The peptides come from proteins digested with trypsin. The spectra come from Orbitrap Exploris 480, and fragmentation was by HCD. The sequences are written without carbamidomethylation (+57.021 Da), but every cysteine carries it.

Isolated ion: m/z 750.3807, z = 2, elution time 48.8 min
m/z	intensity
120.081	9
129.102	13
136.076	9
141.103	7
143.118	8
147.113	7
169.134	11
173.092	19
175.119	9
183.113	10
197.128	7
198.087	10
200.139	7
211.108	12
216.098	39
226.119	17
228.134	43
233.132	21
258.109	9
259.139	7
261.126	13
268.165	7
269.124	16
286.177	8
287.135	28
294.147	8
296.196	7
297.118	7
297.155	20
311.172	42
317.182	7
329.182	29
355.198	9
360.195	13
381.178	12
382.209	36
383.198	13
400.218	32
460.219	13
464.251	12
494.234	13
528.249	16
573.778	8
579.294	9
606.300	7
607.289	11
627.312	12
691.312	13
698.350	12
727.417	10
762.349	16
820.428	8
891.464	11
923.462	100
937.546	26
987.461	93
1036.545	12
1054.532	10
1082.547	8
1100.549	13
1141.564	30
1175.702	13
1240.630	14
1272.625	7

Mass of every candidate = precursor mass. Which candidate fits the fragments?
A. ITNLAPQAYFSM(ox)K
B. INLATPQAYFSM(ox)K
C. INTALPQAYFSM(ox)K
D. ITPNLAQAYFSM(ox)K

Best fit: C
Matched ions (b and y): 9 for A, 10 for B, 13 for C and 6 for D.

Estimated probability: 0.99
Fragment annotation: immonium F 120.081 | y1-H2O 129.102 | immonium Y 136.076 | y1 147.113 | int TA 173.092 | int NT-H2O 198.087 | a2 200.139 | b2-NH3 211.108 | int NT 216.098 | int PQ 226.119 | b2 228.134 | int TAL-H2O 268.165 | int NTA-H2O 269.124 | int TAL 286.177 | int NTA 287.135 | y2 294.147 | int PQA 297.155 | b3-H2O 311.172 | y3-CH4SO 317.182 | b3 329.182 | y3 381.178 | b4-H2O 382.209 | b4 400.218 | int PQAY 460.219 | y4-CH4SO 464.251 | y8++ 494.234 | y4 528.249 | int PQAYF 607.289 | y5-CH4SO 627.312 | y5 691.312 | y6-CH4SO 698.350 | y6 762.349 | y8-CH4SO 923.462 | y8 987.461 | y9-CH4SO 1036.545 | y9 1100.549 | y11 1272.625